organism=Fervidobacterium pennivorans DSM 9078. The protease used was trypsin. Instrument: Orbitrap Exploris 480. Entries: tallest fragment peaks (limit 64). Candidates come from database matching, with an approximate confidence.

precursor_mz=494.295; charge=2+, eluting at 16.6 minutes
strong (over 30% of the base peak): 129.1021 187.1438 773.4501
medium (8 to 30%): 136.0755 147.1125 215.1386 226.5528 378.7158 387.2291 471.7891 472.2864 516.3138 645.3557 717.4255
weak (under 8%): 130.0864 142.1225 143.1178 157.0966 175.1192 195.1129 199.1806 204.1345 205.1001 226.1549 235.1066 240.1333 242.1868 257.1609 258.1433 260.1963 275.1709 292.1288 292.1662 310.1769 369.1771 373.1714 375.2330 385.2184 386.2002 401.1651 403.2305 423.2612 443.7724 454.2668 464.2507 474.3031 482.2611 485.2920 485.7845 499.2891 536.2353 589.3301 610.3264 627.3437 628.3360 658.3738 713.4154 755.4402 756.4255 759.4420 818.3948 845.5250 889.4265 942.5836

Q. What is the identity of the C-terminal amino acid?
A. Lysine, K.

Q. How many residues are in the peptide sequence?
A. Peptide length = 8 residues.

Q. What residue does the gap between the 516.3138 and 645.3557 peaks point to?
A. A residue mass of 129.0426, that of glutamate (E), matches the observed gap of 129.0419.

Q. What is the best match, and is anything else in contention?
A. TIKELQQK
ID confidence: very strong, 99%

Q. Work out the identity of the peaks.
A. a2+ at 187.1438; y1-H2O+ at 129.1021; y6+ at 773.4501; y5+ at 645.3557; y6++ at 387.2291; y1+ at 147.1125; y4+ at 516.3138; b2+ at 215.1386; y6-NH3++ at 378.7158; y1-NH3+ at 130.0864; y6-NH3+ at 756.4255; y5-H2O+ at 627.3437; y2-NH3+ at 258.1433; y2+ at 275.1709; y3-NH3+ at 386.2002; y2-H2O+ at 257.1609; y7++ at 443.7724; y4-NH3+ at 499.2891; y3-H2O+ at 385.2184; y6-H2O+ at 755.4402; y3+ at 403.2305; parent-H2O++ at 485.2920; parent-NH3++ at 485.7845; b6+ at 713.4154; IK internal at 242.1868; b4-H2O+ at 454.2668

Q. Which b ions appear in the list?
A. b2 and b6.

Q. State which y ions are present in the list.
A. y1, y2, y3, y4, y5, y6 and y7.